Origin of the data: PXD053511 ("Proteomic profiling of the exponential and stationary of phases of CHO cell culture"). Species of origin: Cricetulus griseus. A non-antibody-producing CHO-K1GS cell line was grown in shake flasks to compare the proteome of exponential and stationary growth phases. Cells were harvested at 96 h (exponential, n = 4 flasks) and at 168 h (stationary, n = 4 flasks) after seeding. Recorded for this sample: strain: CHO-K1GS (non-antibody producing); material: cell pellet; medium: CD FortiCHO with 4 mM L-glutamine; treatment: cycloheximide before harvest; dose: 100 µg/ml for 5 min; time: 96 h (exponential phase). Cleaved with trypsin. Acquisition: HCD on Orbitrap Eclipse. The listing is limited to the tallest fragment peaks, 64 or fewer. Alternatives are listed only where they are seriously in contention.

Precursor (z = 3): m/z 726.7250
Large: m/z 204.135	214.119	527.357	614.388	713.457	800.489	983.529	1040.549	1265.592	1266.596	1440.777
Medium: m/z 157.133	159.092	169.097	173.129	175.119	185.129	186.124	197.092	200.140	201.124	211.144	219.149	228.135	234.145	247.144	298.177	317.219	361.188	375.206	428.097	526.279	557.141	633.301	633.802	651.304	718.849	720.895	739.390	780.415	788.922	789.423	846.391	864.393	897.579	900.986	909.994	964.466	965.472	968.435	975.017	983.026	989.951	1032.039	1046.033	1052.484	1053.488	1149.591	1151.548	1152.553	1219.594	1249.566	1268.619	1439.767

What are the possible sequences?
VNFQIHPEGENISVSPLIGK (99%)

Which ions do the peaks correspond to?
173.13 [int. IS-CO]; 186.12 [a2]; 197.09 [b2-NH3]; 200.14 [int. NI-CO]; 201.12 [int. IS]; 204.14 [y2]; 211.14 [int. PL]; 214.12 [b2]; 228.14 [int. NI]; 298.18 [int. SPL]; 317.22 [y3]; 361.19 [b3]; 526.28 [int. FQIH]; 527.36 [y5]; 614.39 [y6]; 633.30 [b11^2]; 633.80 [b11^2 isotope]; 713.46 [y7]; 739.39 [b6]; 780.42 [y15-NH3^2]; 788.92 [y15^2]; 789.42 [y15^2 isotope]; 800.49 [y8]; 900.99 [y17-NH3^2]; 983.03 [y18^2]; 1151.55 [b10]; 1152.55 [b10 isotope]; 1265.59 [b11]; 1439.77 [y14]

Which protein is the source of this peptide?
Neuroblastoma-amplified sequence isoform X1 (Nbas, A0A9J7G9A5), residues 1368 to 1387.

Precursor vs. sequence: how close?
Computed m/z 726.7233, giving +2.3 ppm error.